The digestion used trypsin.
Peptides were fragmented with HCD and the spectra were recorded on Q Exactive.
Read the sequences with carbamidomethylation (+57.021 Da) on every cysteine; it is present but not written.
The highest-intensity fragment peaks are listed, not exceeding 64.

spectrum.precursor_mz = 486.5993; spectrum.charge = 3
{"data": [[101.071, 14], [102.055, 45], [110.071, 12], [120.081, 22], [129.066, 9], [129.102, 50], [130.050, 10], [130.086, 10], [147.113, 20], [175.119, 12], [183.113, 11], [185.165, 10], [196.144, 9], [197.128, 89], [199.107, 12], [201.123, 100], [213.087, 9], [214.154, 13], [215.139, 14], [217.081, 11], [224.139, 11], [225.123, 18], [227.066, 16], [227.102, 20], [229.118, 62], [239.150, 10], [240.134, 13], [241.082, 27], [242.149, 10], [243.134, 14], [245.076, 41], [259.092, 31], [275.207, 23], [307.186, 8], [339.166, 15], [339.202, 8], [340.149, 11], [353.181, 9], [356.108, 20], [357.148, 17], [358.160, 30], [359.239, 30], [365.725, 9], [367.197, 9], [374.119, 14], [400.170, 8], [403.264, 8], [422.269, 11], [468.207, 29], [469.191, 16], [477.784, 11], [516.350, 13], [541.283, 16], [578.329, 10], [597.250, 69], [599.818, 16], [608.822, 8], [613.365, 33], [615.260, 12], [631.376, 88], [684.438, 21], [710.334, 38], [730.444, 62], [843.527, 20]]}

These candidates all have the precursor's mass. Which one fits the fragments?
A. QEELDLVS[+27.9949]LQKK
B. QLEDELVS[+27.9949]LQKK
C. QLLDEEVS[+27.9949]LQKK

B, namely QLEDELVS[+27.9949]LQKK.

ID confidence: probable, 90%
Ion assignments:
101.071: a1
102.055: immonium E
129.102: y1-H2O
130.086: y1-NH3
147.113: y1
214.154: a2
224.139: b2-H2O
225.123: b2-NH3
242.149: b2
275.207: y2
307.186: y5-H2O++
340.149: internal-LED-H2O
353.181: b3-H2O
356.108: internal-EDE-H2O
358.160: internal-LED
365.725: y6++
374.119: internal-EDE
403.264: y3
422.269: y7++
468.207: b4-H2O
469.191: b4-NH3
477.784: y8-H2O++
516.350: y4
597.250: b5-H2O
599.818: y10-H2O++
608.822: y10++
613.365: y5-H2O
615.260: b5
631.376: y5
710.334: b6-H2O
730.444: y6
843.527: y7